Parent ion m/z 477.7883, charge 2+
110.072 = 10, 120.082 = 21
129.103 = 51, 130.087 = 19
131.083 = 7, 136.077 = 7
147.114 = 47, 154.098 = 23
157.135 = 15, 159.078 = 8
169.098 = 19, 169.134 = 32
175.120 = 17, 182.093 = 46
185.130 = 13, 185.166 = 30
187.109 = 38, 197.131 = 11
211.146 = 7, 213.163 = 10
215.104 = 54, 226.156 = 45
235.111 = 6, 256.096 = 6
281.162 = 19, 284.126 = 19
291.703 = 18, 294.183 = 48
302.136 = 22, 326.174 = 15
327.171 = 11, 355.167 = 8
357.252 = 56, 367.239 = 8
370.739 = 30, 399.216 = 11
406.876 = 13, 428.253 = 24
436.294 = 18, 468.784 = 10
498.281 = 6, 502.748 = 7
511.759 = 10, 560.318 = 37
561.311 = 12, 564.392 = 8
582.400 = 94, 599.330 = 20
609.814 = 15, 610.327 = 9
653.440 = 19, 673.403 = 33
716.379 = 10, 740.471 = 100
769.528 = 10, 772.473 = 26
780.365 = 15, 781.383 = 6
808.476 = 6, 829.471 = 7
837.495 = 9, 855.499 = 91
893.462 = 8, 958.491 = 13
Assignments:
y1	147.114
y3	357.252
y5	582.400
y5^2	291.703
y6	653.440
y7	740.471
y7^2	370.739
y8	855.499
y8^2	428.253
b2	215.104
b3	302.136
y1-H2O	129.103
y1-NH3	130.087
y8-H2O	837.495
b3-H2O	284.126
b4-H2O	355.167
a2	187.109
parent-H2O^2	468.784
SA-CO internal	131.083
SA internal	159.078
AP internal	169.098
PI internal	211.146
PK internal	226.156
PKPI internal	436.294
Leading candidate: VDSAPKPIK (prob. 0.99)
PTMs: none
Theoretical neutral mass: 953.5546 Da
Precursor error: +7.8 ppm
Matched intensity: 57%
Bonds covered: 6 of 8
Organism: Acididesulfobacillus acetoxydans
Termini: one end was not made by the enzyme
Order taken from the database: P5-K6, P7-I8

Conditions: Organism(s): Acididesulfobacillus acetoxydans. Proteins were cut into peptides with trypsin. The fragmentation method was HCD, and the measurements were made on Orbitrap Exploris 480.